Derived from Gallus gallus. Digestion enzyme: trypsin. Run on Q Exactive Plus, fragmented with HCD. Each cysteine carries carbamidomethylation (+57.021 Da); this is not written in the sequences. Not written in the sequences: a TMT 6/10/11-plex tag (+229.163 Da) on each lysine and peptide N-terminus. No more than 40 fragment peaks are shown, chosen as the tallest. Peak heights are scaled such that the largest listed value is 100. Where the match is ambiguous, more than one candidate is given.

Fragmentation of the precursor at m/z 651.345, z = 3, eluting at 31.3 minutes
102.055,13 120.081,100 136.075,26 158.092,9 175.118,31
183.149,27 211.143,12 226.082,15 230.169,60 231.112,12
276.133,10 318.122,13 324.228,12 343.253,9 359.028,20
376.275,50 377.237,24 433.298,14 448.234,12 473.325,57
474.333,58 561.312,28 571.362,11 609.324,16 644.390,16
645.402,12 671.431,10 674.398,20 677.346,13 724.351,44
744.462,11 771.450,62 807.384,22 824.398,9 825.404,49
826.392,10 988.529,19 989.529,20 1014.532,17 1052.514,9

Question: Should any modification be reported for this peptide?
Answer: No modifications to list.

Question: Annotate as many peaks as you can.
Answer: [(175.118, "y1"), (448.234, "y3"), (561.312, "y4"), (674.398, "y5"), (771.450, "y6"), (1014.532, "y8"), (377.237, "b1"), (609.324, "b3"), (724.351, "b4"), (825.404, "b5"), (1052.514, "b7"), (158.092, "y1-NH3"), (318.122, "y2-NH3"), (807.384, "b5-H2O"), (183.149, "internal PI-CO"), (211.143, "internal PI"), (324.228, "internal PIL"), (102.055, "Imm-E"), (120.081, "Imm-F"), (230.169, "whole tag")]

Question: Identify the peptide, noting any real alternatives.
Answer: FMTDTINEPILLCR (prob. 99%)

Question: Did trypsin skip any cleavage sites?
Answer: No missed cleavages.